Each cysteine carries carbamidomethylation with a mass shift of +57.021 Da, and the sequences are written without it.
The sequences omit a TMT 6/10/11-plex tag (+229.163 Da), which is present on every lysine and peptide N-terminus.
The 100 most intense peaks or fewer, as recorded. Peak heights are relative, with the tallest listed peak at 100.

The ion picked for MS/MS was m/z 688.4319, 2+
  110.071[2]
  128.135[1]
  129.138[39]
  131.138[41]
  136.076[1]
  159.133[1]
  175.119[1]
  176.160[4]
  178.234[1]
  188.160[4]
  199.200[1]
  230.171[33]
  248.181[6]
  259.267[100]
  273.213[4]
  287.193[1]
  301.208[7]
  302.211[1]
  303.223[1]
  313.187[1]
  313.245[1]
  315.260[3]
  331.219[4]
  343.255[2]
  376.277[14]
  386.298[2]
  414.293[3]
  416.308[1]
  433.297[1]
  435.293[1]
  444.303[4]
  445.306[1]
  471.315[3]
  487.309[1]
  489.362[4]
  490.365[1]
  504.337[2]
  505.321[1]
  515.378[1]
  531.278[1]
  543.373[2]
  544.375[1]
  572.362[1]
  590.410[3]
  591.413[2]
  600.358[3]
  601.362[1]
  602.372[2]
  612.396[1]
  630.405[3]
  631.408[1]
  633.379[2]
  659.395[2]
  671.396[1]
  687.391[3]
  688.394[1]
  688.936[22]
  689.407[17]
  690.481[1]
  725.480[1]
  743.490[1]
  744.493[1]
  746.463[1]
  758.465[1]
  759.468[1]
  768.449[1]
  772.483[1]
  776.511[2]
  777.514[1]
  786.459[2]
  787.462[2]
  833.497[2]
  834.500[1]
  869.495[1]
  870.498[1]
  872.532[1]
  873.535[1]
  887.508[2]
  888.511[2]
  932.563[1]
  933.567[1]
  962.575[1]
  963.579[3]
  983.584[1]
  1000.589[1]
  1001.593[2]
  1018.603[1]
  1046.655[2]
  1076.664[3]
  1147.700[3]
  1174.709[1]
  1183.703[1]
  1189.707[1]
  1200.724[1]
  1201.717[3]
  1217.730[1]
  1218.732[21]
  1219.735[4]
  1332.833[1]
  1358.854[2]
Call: AIGESVTLK
Posterior probability: 0.99
Error: +0.3 ppm | Backbone bonds with an ion: 7 of 8 | Protein: Aspartate--tRNA(Asp/Asn) ligase (aspS, O32038) | Organism: Bacillus subtilis | Observed mass: 1374.849 Da | Residues whose order the peaks leave open: S5-V6
Identified fragments: 128.135 (tag reporter) | 129.138 (tag reporter) | 131.138 (tag reporter) | 230.171 (cleaved tag) | 273.213 (a1) | 301.208 (b1) | 302.211 (b1 isotope) | 376.277 (y1) | 386.298 (a2) | 414.293 (b2) | 471.315 (b3) | 489.362 (y2) | 490.365 (y2 isotope) | 572.362 (a4) | 590.410 (y3) | 591.413 (y3 isotope) | 600.358 (b4) | 601.362 (b4 isotope) | 758.465 (a6) | 759.468 (a6 isotope) | 768.449 (b6-H2O) | 776.511 (y5) | 777.514 (y5 isotope) | 786.459 (b6) | 787.462 (b6 isotope) | 869.495 (b7-H2O) | 887.508 (b7) | 888.511 (b7 isotope) | 962.575 (y7) | 1000.589 (b8)

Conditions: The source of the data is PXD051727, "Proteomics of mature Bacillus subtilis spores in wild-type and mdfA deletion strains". Organism: Bacillus subtilis PY79. Experimental condition: strain: PY79; material: mature spores; extract: high pH reversed-phase peptide fraction; fraction: 5. Protein cleavage by trypsin. MS instrument: Orbitrap Fusion.